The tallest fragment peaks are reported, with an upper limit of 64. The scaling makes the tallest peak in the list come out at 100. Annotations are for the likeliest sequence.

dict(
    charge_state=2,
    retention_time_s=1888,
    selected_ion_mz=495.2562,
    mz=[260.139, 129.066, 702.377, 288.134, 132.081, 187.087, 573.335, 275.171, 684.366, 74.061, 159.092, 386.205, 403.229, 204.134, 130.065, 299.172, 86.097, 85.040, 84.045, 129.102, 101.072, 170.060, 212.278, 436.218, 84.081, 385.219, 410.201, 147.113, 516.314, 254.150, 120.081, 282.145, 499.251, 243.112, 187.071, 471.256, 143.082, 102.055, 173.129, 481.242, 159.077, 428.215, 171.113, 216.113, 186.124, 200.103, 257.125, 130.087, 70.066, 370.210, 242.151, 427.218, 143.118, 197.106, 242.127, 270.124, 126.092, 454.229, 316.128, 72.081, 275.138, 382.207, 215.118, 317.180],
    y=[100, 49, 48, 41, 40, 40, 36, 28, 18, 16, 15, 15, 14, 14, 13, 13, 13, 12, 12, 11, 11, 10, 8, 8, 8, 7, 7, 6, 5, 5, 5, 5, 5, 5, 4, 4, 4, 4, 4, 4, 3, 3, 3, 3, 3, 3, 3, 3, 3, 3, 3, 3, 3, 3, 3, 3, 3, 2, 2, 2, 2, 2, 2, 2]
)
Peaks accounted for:
- y1 +K, 147.113
- y2 +G, 204.134
- y3 +A, 275.171
- y4 +Q, 403.229
- y5 +I, 516.314
- y6 +G, 573.335
- y7 +E, 702.377
- b2 +TW, 288.134
- y1-18, 129.102
- y1-17, 130.087
- y2-18, 186.124
- y4-18, 385.219
- y4-17, 386.205
- y7-18, 684.366
- y8-17^2+, 436.218
- b2-18, 270.124
- a1, 74.061
- a2, 260.139
- int AG, 129.066
- int GI-28, 143.118
- int EG-28, 159.077
- int GI, 171.113
- int EG, 187.071
- int QA, 200.103
- int IQ, 242.151
- int QAG, 257.125
- int GIQ, 299.172
- int WE, 316.128
- int GIQA, 370.210
- int EGIQ, 428.215
- immonium E-18, 84.045
- immonium K-17, 84.081
- immonium L/I, 86.097
- immonium Q, 101.072
- immonium E, 102.055
- immonium W, 159.092
Likeliest peptide: TWEGIQAGK 99%
Precursor mass error: +0.1 ppm
Residues the ladder does not order: T1-W2

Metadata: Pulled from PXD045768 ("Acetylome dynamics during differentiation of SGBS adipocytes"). The sample was prepared from Homo sapiens. Experimental condition: strain: SGBS; material: differentiating adipocytes (cells); treatment: adipogenic differentiation; extract: acetyl-lysine immunoaffinity enriched peptides. Protein digestion was performed with trypsin. For these measurements the instrument was Q Exactive HF.